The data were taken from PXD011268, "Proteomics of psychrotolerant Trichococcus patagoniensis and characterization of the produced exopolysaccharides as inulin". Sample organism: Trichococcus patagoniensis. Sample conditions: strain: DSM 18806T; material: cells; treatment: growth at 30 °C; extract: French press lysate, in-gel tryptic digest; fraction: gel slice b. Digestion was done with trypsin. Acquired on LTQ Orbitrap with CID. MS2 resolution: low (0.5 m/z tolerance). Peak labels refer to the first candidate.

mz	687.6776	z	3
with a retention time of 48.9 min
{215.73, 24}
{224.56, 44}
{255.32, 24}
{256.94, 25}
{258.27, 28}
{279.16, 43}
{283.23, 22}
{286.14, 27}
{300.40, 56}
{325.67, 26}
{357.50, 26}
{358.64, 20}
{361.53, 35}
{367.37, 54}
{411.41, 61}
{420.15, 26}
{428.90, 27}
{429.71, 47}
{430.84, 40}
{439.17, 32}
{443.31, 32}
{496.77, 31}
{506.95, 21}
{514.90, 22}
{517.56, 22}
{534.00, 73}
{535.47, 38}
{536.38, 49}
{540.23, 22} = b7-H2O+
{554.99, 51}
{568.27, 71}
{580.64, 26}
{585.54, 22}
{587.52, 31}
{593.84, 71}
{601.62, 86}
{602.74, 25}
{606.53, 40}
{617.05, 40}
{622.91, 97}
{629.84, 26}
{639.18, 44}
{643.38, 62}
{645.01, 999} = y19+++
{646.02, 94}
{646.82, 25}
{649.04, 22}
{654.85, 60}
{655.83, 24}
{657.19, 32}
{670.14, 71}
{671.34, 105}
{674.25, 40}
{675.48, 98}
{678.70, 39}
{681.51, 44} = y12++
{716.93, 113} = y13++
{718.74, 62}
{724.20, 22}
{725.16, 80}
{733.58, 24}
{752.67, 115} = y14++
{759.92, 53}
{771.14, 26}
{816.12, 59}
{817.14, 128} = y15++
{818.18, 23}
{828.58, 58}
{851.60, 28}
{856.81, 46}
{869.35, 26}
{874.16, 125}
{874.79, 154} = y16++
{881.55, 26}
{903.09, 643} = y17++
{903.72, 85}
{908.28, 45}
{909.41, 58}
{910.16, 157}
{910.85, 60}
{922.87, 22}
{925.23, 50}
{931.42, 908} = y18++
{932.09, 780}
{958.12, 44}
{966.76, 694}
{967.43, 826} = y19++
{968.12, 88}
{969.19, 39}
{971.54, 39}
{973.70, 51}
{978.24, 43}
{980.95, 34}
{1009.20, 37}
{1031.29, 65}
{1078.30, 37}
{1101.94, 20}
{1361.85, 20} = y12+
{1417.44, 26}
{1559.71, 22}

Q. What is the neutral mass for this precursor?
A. The expression (m/z − 1.00728) × 3 evaluates to 2060.011 Da.

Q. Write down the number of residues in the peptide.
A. Peptide length = 21 residues.

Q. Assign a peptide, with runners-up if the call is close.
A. GAAGGDEAALFAGKLFGMYSK
Assignment confidence: 0.99

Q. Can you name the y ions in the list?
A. y12, y13, y14, y15, y16, y17, y18 and y19.

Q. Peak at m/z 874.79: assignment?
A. The ion observed at m/z 874.79 is y16++. It represents the last 16 residues (DEAALFAGKLFGMYSK), charge 2+.

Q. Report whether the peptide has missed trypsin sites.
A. 1 in total, after K14.